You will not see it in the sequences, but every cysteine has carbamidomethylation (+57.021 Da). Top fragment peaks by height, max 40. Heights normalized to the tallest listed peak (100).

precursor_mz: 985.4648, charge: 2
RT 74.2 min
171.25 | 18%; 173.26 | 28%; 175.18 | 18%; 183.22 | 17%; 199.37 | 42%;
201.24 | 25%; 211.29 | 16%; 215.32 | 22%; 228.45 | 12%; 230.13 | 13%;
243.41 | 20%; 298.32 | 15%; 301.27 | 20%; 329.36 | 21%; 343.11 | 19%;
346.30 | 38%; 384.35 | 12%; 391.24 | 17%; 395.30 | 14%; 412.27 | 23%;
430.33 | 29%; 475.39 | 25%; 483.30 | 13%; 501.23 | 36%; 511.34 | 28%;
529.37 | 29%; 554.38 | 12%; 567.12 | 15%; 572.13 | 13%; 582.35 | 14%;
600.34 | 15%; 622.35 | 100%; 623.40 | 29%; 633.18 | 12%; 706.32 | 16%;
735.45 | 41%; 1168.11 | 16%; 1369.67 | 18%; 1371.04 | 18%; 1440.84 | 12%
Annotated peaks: a_2 173.26 | y_1 175.18 | b_2-H2O 183.22 | b_2 201.24 | a_3 230.13 | y_3 346.30 | b_5-H2O 412.27 | b_5 430.33 | y_4 475.39 | b_6-H2O 511.34 | b_6 529.37 | b_7-H2O 582.35 | b_7 600.34 | y_5 622.35 | y_5 isotope 623.40 | y_6 735.45 | y_12 1369.67 | y_13 1440.84
Proposed peptide: SLGGDVASDGDFLIFEGNR picked at isotope +1
Confidence: probable
Mods: none
Elemental formula: C85H129N23O31
Share of listed intensity explained: 56%

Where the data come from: The study covers Homo sapiens and Mus musculus. Sample details: genotype: Abca4-/-Rdh8-/- double knockout; material: retina. Digested with trypsin. These are HCD spectra acquired on Orbitrap Fusion Lumos. Low-resolution MS/MS; allow 0.5 m/z on fragment masses.